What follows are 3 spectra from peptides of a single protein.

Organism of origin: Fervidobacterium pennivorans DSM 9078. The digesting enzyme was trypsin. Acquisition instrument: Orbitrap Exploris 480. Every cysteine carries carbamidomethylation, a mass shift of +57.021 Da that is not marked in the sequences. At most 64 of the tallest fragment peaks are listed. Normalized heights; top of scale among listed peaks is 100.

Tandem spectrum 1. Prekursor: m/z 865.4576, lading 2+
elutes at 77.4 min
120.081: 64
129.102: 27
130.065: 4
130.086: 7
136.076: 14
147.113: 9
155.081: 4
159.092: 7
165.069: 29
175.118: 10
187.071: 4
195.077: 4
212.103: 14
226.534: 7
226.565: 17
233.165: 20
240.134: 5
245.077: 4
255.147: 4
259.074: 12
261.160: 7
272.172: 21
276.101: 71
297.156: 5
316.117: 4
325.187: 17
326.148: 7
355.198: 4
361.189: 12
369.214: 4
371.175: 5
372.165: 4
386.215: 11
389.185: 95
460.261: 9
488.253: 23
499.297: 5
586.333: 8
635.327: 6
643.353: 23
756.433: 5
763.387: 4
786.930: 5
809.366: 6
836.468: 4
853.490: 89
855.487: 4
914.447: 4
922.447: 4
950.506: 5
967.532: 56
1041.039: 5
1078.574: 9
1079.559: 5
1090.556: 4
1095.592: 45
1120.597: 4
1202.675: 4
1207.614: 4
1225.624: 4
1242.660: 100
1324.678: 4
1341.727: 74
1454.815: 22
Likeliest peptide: M(ox)QIVFQNPIGSLNPR - near certain, 99%
Marked peaks:
mz,ion
175.118,y1
272.172,y2
386.215,y3
499.297,y4
586.333,y5
643.353,y6
756.433,y7
853.490,y8
967.532,y9
1095.592,y10
1242.660,y11
1341.727,y12
1454.815,y13
276.101,b2
389.185,b3
488.253,b4
635.327,b5
763.387,b6
255.147,y2-NH3
836.468,y8-NH3
950.506,y9-NH3
1078.574,y10-NH3
1225.624,y11-NH3
212.103,b2-CH4SO
259.074,b2-NH3
325.187,b3-CH4SO
371.175,b3-H2O
361.189,a3
460.261,a4
355.198,int PIGS
120.081,F immonium

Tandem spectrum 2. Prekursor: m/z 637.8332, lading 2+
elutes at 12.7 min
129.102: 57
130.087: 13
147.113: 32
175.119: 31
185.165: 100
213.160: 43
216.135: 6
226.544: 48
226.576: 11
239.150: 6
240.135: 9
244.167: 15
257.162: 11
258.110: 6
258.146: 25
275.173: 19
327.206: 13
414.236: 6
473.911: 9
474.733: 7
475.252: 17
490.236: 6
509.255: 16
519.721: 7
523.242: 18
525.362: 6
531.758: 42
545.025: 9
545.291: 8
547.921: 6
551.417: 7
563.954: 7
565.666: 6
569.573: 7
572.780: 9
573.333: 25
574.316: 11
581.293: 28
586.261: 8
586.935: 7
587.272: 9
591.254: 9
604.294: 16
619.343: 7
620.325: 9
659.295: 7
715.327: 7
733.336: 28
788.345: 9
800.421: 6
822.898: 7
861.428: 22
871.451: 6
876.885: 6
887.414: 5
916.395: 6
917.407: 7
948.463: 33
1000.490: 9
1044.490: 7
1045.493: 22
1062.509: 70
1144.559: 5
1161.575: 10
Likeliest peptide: IVNSKEEAEQK - near certain, 99%
Marked peaks:
mz,ion
147.113,y1
275.173,y2
475.252,y4
604.294,y5
733.336,y6
861.428,y7
948.463,y8
474.733,y8^2+
1062.509,y9
531.758,y9^2+
1161.575,y10
581.293,y10^2+
213.160,b2
327.206,b3
414.236,b4
800.421,b7
871.451,b8
1000.490,b9
129.102,y1-H2O
130.087,y1-NH3
257.162,y2-H2O
258.146,y2-NH3
587.272,y5-NH3
715.327,y6-H2O
1044.490,y9-H2O
1045.493,y9-NH3
523.242,y9-NH3^2+
1144.559,y10-NH3
572.780,y10-NH3^2+
185.165,a2
216.135,int SK
258.110,int EQ

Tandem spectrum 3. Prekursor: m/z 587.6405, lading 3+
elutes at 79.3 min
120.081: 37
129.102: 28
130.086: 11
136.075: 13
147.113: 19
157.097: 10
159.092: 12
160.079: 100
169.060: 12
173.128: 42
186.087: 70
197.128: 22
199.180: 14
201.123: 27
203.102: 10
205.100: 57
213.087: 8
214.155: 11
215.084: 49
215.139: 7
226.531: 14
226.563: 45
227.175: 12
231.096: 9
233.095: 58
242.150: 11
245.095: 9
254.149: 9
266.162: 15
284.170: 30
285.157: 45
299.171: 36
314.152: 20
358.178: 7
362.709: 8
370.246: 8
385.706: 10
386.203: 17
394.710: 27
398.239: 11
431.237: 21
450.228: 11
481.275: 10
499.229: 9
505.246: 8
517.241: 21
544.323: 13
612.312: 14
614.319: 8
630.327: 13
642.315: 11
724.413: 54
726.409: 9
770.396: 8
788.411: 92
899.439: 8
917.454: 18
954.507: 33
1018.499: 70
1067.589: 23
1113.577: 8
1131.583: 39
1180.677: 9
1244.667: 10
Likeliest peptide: MTVGQILTEPM(ox)LFHK - near certain, 99%
Marked peaks:
mz,ion
147.113,y1
284.170,y2
431.237,y3
544.323,y4
788.411,y6
394.710,y6^2+
917.454,y7
1018.499,y8
1131.583,y9
1244.667,y10
233.095,b2
517.241,b5
630.327,b6
129.102,y1-H2O
130.086,y1-NH3
266.162,y2-H2O
724.413,y6-CH4SO
362.709,y6-CH4SO^2+
899.439,y7-H2O
450.228,y7-H2O^2+
954.507,y8-CH4SO
1067.589,y9-CH4SO
1113.577,y9-H2O
1180.677,y10-CH4SO
614.319,y10-NH3^2+
215.084,b2-H2O
314.152,b3-H2O
499.229,b5-H2O
612.312,b6-H2O
205.100,a2
157.097,int VG
173.128,int TV-CO
186.087,int GQ
197.128,int LT-H2O
199.180,int IL-CO
201.123,int TV
203.102,int TE-CO
213.087,int TE-H2O
214.155,int QI-CO
215.139,int LT
227.175,int IL
231.096,int TE
242.150,int QI
245.095,int PM(ox)
285.157,int VGQ
299.171,int GQI
358.178,int PM(ox)L
386.203,int TVGQ
398.239,int VGQI
505.246,int PM(ox)LF
120.081,F immonium

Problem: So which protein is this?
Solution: Oligopeptide/dipeptide ABC transporter, ATP-binding protein (Ferpe_1836, H9UEE4).

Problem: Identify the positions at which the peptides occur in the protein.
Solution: MQIVFQNPIGSLNPR (98-112), MTVGQILTEPMLFHK (113-127), IVNSKEEAEQK (128-138).

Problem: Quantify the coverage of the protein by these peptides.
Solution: Residues covered: 41; residues in the protein: 332; coverage: 12%.